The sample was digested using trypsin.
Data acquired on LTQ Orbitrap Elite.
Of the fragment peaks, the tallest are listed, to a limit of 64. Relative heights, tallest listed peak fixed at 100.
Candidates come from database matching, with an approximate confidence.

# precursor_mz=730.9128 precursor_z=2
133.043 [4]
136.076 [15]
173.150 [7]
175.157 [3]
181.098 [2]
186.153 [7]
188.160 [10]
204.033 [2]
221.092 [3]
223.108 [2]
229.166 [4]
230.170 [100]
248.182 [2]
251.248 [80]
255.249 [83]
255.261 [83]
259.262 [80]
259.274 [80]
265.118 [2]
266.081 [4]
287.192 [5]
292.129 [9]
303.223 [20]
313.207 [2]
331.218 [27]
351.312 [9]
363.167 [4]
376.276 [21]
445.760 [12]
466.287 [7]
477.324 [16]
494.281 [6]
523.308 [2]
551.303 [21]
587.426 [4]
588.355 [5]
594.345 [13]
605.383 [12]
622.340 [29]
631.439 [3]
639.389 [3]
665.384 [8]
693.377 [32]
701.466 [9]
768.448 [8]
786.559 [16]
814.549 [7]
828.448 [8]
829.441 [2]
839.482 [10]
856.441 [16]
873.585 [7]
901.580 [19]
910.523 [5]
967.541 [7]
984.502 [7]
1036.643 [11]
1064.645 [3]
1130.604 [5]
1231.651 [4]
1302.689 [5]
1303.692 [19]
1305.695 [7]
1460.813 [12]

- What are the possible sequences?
  - [TMT6plex]-TYGAAYQTK[TMT6plex] (0.99)

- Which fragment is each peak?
  y1 at 376.276 | y2 at 477.324 | y3 at 605.383 | y4 at 768.448 | y5 at 839.482 | y6 at 910.523 | y7 at 967.541 | y8 at 1130.604 | b1 at 331.218 | b2 at 494.281 | b3 at 551.303 | b4 at 622.340 | b5 at 693.377 | b6 at 856.441 | b7 at 984.502 | y3-17 at 588.355 | a1 at 303.223 | a2 at 466.287 | a3 at 523.308 | a4 at 594.345 | a5 at 665.384 | a6 at 828.448 | precursor at 1460.813 | internal YGA at 292.129 | internal AYQ at 363.167 | imm(Y) at 136.076 | tag ion at 230.170

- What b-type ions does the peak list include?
  b1, b2, b3, b4, b5, b6 and b7.

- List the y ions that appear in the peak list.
  y1, y2, y3, y4, y5, y6, y7 and y8.